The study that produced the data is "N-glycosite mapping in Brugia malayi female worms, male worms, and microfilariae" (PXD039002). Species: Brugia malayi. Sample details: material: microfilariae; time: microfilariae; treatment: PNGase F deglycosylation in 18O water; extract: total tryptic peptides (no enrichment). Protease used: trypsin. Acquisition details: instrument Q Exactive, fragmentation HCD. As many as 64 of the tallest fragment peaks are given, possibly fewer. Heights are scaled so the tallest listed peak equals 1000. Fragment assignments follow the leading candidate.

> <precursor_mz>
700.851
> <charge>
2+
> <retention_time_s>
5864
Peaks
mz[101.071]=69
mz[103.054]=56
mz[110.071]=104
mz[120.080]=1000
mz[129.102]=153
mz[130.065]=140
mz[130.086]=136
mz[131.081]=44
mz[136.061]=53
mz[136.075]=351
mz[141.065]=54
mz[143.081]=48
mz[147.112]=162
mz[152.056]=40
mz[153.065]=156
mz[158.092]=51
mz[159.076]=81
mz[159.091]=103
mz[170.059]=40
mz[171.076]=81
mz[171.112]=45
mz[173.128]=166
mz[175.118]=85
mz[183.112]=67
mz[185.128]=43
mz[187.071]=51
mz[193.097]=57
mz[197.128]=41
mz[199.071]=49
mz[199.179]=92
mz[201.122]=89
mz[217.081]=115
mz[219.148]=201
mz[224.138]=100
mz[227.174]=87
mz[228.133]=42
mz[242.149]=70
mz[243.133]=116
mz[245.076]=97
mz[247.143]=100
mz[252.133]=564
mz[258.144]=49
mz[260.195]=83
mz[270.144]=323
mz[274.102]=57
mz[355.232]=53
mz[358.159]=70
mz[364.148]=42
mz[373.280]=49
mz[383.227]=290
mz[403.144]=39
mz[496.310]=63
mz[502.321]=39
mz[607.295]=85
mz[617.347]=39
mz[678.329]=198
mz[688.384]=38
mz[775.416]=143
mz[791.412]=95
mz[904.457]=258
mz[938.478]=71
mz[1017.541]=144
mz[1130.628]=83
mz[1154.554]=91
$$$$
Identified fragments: 175.12: y1 +R, 607.30: y5, 678.33: y6 +A, 791.41: y7 +I, 938.48: y8 +F, 1154.55: y10 +TD, 247.14: b2 +FV, 158.09: y1-NH3, 219.15: a2, 242.15: int IAG, 364.15: int TDF, 120.08: imm. F
Assignment: FVTDFIAGFNNR
Match confidence: 99%
Calculated monoisotopic mass: 1399.6884 Da
Cleavages seen: 6 of 11
Species: Brugia malayi
Precursor neutral mass: 1399.687 Da
Order taken from the database: F1-V2, T3-D4, G8-N11